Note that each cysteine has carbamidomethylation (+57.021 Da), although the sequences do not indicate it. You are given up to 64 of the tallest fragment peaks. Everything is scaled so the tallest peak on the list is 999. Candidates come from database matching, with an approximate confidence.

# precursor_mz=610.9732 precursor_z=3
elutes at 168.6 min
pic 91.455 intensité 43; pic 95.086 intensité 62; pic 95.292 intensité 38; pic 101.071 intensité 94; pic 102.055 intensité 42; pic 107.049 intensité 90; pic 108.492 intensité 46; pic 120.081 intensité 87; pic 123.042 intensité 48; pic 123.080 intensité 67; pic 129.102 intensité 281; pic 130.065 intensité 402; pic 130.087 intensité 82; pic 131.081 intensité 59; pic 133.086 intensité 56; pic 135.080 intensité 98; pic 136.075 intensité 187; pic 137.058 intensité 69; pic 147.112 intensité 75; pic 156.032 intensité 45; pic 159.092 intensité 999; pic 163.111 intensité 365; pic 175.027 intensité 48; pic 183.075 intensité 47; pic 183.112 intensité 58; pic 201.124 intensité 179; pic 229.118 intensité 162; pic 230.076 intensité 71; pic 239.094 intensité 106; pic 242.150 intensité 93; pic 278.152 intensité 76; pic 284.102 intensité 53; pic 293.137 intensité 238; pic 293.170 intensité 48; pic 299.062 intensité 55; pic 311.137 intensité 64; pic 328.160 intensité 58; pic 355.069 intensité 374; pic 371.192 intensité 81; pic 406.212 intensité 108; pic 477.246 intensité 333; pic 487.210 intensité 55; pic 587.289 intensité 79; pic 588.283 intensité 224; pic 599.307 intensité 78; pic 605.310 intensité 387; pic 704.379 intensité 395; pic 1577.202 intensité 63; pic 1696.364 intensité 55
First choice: LDLQEIN(deam)NWVQAQMK
ID confidence: 0.55
Next best: LDLQEINN(deam)WVQAQMK [0.40]
Protein match: Pigment epithelium-derived factor (SERPINF1, P36955)
Taxon: Homo sapiens
Marked peaks, taking the likeliest candidate: 101.071 = imm Q | 102.055 = imm E | 129.102 = y1-18 | 130.087 = y1-17 | 147.112 = y1 | 159.092 = imm W | 201.124 = a2 | 229.118 = b2 | 230.076 = int(N(deam)N) | 242.150 = int(LQ) | 278.152 = y2 | 328.160 = int(QAQ) | 371.192 = int(LQE) | 406.212 = y3 | 477.246 = y4 | 588.283 = y5-17 | 599.307 = b5 | 605.310 = y5 | 704.379 = y6

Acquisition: Sampled organism(s): Homo sapiens. The study compares the proteins secreted by human tracheal/bronchial epithelial cells (hBEC) and small airway epithelial cells (hSAEC), with and without RSV infection. It profiles both culture supernatants and isolated exosomes. A workflow set up in telomerase-immortalized cells was then applied to three independently derived primary cultures. The peptides come from proteins digested with trypsin. The fragmentation method was HCD.